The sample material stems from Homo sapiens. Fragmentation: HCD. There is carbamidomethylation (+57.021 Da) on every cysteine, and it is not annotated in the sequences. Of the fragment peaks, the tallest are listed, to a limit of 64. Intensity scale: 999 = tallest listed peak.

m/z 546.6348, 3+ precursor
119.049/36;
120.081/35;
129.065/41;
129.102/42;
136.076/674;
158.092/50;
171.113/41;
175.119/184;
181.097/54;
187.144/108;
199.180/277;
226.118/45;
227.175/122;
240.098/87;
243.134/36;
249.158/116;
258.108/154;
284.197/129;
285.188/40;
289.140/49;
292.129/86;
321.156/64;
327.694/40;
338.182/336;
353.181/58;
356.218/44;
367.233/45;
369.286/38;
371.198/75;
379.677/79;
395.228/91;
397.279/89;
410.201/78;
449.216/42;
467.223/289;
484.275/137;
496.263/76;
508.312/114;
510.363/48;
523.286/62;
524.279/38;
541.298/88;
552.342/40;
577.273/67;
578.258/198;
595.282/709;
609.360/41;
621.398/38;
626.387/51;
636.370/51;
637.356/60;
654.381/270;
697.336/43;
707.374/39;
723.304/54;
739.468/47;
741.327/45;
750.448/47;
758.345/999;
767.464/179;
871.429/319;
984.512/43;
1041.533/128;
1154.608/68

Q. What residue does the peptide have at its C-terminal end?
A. That is arginine (R).

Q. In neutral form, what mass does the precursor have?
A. 1636.883 Da, from (m/z − 1.00728) × 3.

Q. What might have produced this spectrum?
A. LIEQIGLLYQEYR
Reliability: 0.99

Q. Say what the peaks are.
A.
y(1)	175.119
y(2)	338.182
y(3)	467.223
y(4)	595.282
y(5)	758.345
y(5)++	379.677
y(6)	871.429
y(7)	984.512
y(8)	1041.533
y(9)	1154.608
b(2)	227.175
b(3)	356.218
b(4)	484.275
b(6)	654.381
b(7)	767.464
y(1)-NH3	158.092
y(2)-NH3	321.156
y(3)-H2O	449.216
y(4)-H2O	577.273
y(4)-NH3	578.258
y(4)-H2O++	289.140
b(6)-H2O	636.370
b(6)-NH3	637.356
a(2)	199.180
a(6)	626.387
a(7)	739.468
internal IG	171.113
internal EQ-H2O	240.098
internal IE	243.134
internal EQ	258.108
internal IGL	284.197
internal YQ	292.129
internal IGLL	397.279
Y immonium	136.076

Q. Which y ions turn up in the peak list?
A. y1, y2, y3, y4, y5, y6, y7, y8 and y9.